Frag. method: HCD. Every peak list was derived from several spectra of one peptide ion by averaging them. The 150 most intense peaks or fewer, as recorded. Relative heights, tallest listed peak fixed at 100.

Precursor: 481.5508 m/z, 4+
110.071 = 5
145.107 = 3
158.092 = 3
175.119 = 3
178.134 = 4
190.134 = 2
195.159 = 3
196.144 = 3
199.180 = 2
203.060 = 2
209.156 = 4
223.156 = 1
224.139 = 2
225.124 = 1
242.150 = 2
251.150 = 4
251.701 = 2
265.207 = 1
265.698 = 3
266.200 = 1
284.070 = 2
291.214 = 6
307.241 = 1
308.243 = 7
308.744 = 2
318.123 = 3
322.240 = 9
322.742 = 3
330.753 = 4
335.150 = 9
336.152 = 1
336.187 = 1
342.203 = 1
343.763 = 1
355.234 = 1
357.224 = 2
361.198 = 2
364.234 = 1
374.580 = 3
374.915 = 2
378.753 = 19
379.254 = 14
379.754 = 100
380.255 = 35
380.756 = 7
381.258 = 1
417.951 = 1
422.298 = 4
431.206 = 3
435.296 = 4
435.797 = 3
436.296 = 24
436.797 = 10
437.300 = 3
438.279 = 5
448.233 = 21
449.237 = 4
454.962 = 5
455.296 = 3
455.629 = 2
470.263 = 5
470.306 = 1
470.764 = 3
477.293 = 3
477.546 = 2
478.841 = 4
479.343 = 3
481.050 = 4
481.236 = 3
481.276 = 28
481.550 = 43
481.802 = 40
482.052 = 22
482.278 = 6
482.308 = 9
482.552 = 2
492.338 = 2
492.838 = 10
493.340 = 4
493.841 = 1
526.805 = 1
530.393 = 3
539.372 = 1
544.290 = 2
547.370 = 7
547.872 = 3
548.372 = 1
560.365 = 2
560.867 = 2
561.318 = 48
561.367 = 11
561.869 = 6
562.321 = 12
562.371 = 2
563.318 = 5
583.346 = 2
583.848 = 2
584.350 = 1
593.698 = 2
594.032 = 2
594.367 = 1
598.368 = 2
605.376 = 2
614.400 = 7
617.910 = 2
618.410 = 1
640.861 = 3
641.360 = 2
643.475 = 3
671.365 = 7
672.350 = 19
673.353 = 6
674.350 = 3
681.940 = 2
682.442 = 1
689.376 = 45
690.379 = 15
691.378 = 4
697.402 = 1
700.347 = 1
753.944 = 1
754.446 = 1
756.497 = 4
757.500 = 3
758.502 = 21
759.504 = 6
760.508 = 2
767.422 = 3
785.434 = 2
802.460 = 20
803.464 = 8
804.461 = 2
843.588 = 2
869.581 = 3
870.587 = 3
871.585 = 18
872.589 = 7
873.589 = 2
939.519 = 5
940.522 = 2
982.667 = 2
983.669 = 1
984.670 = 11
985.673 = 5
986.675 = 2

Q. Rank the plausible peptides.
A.
1. [iTRAQ4plex]-K[iTRAQ4plex]LLDLLHLQLIC[Carbamidomethyl]R 0.99

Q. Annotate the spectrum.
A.
- 175.119: y(1)
- 335.150: y(2)
- 448.233: y(3)
- 561.318: y(4)
- 689.376: y(5)
- 802.460: y(6)
- 939.519: y(7)
- 470.263: y(7)++
- 526.805: y(8)++
- 583.346: y(9)++
- 640.861: y(10)++
- 697.402: y(11)++
- 753.944: y(12)++
- 209.156: b(1)++
- 530.393: b(2)
- 265.698: b(2)++
- 643.475: b(3)
- 322.240: b(3)++
- 758.502: b(4)
- 379.754: b(4)++
- 871.585: b(5)
- 436.296: b(5)++
- 984.670: b(6)
- 492.838: b(6)++
- 561.367: b(7)++
- 374.580: b(7)+++
- 617.910: b(8)++
- 681.940: b(9)++
- 454.962: b(9)+++
- 158.092: y(1)-NH3
- 318.123: y(2)-NH3
- 431.206: y(3)-NH3
- 544.290: y(4)-NH3
- 672.350: y(5)-NH3
- 785.434: y(6)-NH3
- 843.588: a(5)
- 477.293: p-NH3++++
- 481.550: p++++
- 223.156: LH-CO internal
- 242.150: LQ internal
- 251.150: LH internal
- 342.203: LLD internal
- 355.234: LQL internal
- 364.234: LLH internal
- 110.071: immonium H
- 145.107: whole tag
- 266.200: b(2)++ M+1
- 322.742: b(3)++ M+1
- 336.152: y(2) M+1
- 374.915: b(7)+++ M+1
- 380.255: b(4)++ M+1
- 380.756: b(4)++ M+2
- 381.258: b(4)++ M+3
- 436.797: b(5)++ M+1
- 437.300: b(5)++ M+2
- 449.237: y(3) M+1
- 455.296: b(9)+++ M+1
- 455.629: b(9)+++ M+2
- 470.764: y(7)++ M+1
- 477.546: p-NH3++++ M+1
- 481.802: p++++ M+1
- 482.052: p++++ M+2
- 482.308: p++++ M+3
- 493.340: b(6)++ M+1
- 493.841: b(6)++ M+2
- 561.869: b(7)++ M+1
- 562.321: y(4) M+1
- 562.371: b(7)++ M+2
- 563.318: y(4) M+2
- 583.848: y(9)++ M+1
- 584.350: y(9)++ M+2
- 618.410: b(8)++ M+1
- 641.360: y(10)++ M+1
- 673.353: y(5)-NH3 M+1
- 674.350: y(5)-NH3 M+2
- 682.442: b(9)++ M+1
- 690.379: y(5) M+1
- 691.378: y(5) M+2
- 754.446: y(12)++ M+1
- 759.504: b(4) M+1
- 760.508: b(4) M+2
- 803.464: y(6) M+1
- 804.461: y(6) M+2
- 872.589: b(5) M+1
- 873.589: b(5) M+2
- 940.522: y(7) M+1
- 985.673: b(6) M+1
- 986.675: b(6) M+2

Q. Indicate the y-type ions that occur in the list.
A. y1, y2, y3, y4, y5, y6, y7, y8, y9, y10, y11 and y12.

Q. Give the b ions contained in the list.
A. b1, b2, b3, b4, b5, b6, b7, b8 and b9.

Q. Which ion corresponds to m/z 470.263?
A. m/z 470.263 is due to y(7)++, that is, the last 7 residues (HLQLICR), charge 2+.